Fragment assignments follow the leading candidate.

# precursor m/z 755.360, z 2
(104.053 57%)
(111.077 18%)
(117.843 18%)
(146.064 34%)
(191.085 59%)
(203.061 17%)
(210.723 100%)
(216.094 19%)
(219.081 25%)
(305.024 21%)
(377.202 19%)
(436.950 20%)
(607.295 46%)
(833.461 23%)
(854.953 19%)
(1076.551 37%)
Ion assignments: {"377.202": "y3 +TEK", "607.295": "y5 +TE", "833.461": "y7 +LL", "1076.551": "y9 +DQ", "219.081": "b2 +MS", "191.085": "a2", "104.053": "imm(M)"}
Putative IDs:
- MSGGTDQLLTETEK (90%)
PTMs: none; Calculated monoisotopic mass: 1508.7028 Da; Intensity explained: 50%; Backbone bonds with an ion: 5 of 13; Species: Bacillus subtilis; Observed mass: 1508.705 Da; Stretches of unproven order: M1-S2, G3-T5, D6-Q7, T10-E11, T12-K14

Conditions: Sample organism: Bacillus subtilis subsp. subtilis str. 168. Recorded for this sample: strain: 168. Protease used: trypsin. The experiment used Q Exactive as its mass spectrometer.